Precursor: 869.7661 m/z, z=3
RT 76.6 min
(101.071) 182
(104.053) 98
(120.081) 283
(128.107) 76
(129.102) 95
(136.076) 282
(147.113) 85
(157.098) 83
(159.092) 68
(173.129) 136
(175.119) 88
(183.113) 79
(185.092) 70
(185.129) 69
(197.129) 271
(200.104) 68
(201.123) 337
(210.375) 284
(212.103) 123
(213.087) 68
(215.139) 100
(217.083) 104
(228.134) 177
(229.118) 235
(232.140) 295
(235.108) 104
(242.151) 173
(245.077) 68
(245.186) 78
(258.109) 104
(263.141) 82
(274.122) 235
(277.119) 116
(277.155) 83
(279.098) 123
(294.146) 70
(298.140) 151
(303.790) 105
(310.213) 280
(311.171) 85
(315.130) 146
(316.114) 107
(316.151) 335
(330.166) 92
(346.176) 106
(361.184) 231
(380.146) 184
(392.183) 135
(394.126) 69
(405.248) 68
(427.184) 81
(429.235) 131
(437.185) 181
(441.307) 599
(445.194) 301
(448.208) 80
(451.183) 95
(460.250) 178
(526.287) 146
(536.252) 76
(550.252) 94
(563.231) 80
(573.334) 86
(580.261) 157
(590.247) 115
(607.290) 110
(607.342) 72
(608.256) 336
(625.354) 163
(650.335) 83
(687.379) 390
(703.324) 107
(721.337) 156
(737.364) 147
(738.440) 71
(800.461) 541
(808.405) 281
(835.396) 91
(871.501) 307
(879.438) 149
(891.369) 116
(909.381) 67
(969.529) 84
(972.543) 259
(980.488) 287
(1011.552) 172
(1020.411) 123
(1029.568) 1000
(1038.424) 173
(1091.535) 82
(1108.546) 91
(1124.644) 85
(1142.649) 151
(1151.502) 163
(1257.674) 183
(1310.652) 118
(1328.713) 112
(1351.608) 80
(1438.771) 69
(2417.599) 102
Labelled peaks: y10 (1029.568), y7 (800.461), y6 (687.379), b2 (201.123), b3 (316.151), y8 (871.501), y2 (232.140), Imm-Y (136.076), y9 (972.543), y3 (361.184), int TDY (380.146), y12 (1257.674), Imm-Q (101.071), y4 (460.250), b9 (1038.424), y10-18 (1011.552), b10 (1151.502), b3-18 (298.140), y11 (1142.649), int QAD (315.130), a2 (173.129), b9-18 (1020.411), b8-18 (891.369), y13 (1328.713), int TDYA (451.183), b5 (550.252), y1 (175.119), y5 (573.334), y11-18 (1124.644), b2-18 (183.113), y14-18 (1438.771), b8 (909.381)
Candidate: VTDYAEETEIQADIGTALNLVEGR
Probability correct: 0.99
Modifications: none; Theoretical neutral mass: 2606.2712 Da; Explained intensity: 43%; Bond coverage: 19 of 23; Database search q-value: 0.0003; Measured neutral mass: 2606.276 Da

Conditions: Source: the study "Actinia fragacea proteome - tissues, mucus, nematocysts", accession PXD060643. Sample: Actinia fragacea. Peptides were generated by digestion with trypsin. Run on Q Exactive HF, fragmented with HCD.